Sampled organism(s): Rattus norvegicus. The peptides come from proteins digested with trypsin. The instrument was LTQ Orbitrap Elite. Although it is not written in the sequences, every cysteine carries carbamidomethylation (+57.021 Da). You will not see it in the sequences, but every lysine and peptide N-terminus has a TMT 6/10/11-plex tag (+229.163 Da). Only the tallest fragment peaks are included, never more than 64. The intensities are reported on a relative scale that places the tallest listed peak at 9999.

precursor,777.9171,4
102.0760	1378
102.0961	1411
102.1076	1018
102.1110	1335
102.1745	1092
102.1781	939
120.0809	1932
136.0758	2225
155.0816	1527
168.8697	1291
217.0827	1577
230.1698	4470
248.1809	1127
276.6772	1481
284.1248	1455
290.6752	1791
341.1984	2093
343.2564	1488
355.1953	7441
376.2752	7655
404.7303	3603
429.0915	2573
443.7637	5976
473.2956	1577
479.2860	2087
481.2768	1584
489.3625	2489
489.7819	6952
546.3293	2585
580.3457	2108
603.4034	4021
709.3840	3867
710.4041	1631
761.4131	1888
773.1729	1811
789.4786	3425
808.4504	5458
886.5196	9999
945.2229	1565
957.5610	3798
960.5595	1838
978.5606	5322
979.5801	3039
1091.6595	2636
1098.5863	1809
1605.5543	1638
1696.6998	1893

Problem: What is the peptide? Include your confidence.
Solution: HNVEVLGILSDDVETDSVAPGENLK - secure, 99%

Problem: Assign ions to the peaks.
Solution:
155.0816 → int PG
217.0827 → int TD
230.1698 → cleaved tag
284.1248 → int PGE
290.6752 → b3^2
355.1953 → b4^2
376.2752 → y1
404.7303 → b5^2
443.7637 → y6^2
479.2860 → y7^2
481.2768 → b2
489.3625 → y2
489.7819 → b7^2
546.3293 → b8^2
580.3457 → b3
603.4034 → y3
709.3840 → b4
761.4131 → b12^2
789.4786 → y5
808.4504 → b5
886.5196 → y6
957.5610 → y7
960.5595 → b7-H2O
978.5606 → b7
1091.6595 → b8